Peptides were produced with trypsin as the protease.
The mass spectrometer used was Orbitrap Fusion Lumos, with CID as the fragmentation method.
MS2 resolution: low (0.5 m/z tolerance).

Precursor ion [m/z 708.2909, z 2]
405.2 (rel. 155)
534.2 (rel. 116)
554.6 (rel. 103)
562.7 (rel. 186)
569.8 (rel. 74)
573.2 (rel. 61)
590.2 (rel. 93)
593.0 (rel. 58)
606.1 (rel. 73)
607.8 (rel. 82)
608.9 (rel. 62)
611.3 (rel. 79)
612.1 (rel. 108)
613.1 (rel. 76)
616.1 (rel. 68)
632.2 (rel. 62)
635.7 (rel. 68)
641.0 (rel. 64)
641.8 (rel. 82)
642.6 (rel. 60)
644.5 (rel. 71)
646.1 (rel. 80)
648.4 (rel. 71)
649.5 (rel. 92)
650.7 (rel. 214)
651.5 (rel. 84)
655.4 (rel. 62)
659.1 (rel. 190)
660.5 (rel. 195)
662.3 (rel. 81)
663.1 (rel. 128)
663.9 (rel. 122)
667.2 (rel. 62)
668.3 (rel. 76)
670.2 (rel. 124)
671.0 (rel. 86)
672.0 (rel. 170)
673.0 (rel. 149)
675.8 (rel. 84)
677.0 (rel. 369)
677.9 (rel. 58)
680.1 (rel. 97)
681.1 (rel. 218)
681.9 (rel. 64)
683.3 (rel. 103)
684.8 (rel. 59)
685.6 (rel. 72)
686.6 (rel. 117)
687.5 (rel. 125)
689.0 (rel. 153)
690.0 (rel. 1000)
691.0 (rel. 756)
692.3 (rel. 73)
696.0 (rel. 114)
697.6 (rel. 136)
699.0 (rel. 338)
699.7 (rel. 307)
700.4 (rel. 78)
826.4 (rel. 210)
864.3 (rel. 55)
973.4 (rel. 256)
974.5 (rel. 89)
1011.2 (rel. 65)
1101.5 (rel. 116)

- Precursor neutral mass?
  1414.567 Da = 2 × (m/z − 1.00728).

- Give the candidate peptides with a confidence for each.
  GGAEQFM(+31.99)EETER
P(correct): 0.90

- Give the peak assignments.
  405.2 y3, 534.2 y4, 826.4 y6, 973.4 y7, 1101.5 y8, 680.1 y11^2, 590.2 b6, 573.2 b6-NH3, 864.3 b8-H2O, 699.0 precursor-H2O^2, 974.5 y7 iso1

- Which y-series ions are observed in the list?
  y3, y4, y6, y7, y8 and y11.